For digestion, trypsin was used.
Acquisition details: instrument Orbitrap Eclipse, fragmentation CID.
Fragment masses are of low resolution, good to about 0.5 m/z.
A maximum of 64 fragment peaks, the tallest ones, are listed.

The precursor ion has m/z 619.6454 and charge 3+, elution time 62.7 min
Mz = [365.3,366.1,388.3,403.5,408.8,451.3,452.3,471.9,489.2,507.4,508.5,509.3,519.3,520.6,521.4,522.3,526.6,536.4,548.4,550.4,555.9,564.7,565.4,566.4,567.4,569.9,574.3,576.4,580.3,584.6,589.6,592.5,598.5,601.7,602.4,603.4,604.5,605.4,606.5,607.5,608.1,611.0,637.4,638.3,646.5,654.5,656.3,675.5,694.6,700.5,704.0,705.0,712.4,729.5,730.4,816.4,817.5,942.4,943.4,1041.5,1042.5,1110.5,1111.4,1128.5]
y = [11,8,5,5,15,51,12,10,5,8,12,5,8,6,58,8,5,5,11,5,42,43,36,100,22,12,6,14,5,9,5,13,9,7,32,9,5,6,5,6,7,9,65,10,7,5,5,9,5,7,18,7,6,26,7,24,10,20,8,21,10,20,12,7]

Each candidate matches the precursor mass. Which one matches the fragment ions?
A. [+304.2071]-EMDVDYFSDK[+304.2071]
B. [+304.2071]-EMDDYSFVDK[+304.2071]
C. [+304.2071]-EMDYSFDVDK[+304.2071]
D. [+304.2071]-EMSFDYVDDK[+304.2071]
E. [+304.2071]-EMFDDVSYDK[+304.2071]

Best fit: E
b and y ions matched: 6 for A, 6 for B, 7 for C, 8 for D and 12 for E.

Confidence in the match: 99%
Ions assigned: y2 = 566.4, b8-H2O²⁺ = 637.4, b6²⁺ = 521.4, y1 = 451.3, b7²⁺ = 564.7, b7-H2O²⁺ = 555.9, y3 = 729.5, y4 = 816.4, y2 13C = 567.4, b6 = 1041.5, b7-H2O = 1110.5, b5 = 942.4, y4²⁺ = 408.8, b7-H2O 13C = 1111.4, y1 13C = 452.3, y3²⁺ = 365.3, b6 13C = 1042.5, y4 13C = 817.5, b5²⁺ = 471.9, b5 13C = 943.4, y3 13C = 730.4, b7 = 1128.5